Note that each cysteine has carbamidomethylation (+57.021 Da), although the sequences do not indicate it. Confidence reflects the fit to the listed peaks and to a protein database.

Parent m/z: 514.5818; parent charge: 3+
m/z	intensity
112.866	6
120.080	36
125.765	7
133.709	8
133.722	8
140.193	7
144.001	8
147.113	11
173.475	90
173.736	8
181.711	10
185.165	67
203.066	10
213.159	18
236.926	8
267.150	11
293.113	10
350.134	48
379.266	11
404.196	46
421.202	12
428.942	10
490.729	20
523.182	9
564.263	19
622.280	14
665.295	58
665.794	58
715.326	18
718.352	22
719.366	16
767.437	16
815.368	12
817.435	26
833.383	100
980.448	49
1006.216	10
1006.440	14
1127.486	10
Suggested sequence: LVSDFFN[Deamidated]GKEPCK
Est. probability: 0.99
PTMs: deamidation on N7; Elemental formula: C69H104N16O22S; Calculated monoisotopic mass: 1540.7232 Da; Backbone bonds with an ion: 7 of 12
Assigned peaks:
ion	m/z
F immonium	120.080
y1	147.113
a2	185.165
internal SD	203.066
b2	213.159
internal SDF	350.134
y3	404.196
y8++	490.729
y9++	564.263
y11++	665.295
y11++ isotope	665.794
y6	718.352
y7-H2O	815.368
y7	833.383
y8	980.448

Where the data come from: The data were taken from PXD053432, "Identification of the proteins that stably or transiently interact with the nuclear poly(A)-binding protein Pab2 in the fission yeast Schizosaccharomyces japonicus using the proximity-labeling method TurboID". Species sampled: Schizosaccharomyces japonicus. Sample details: material: vegetative cells; genotype: parental strain (untagged); treatment: no bait (parental control); extract: streptavidin enrichment of biotinylated proteins. The proteins were cleaved with trypsin. These are HCD spectra acquired on Orbitrap Fusion.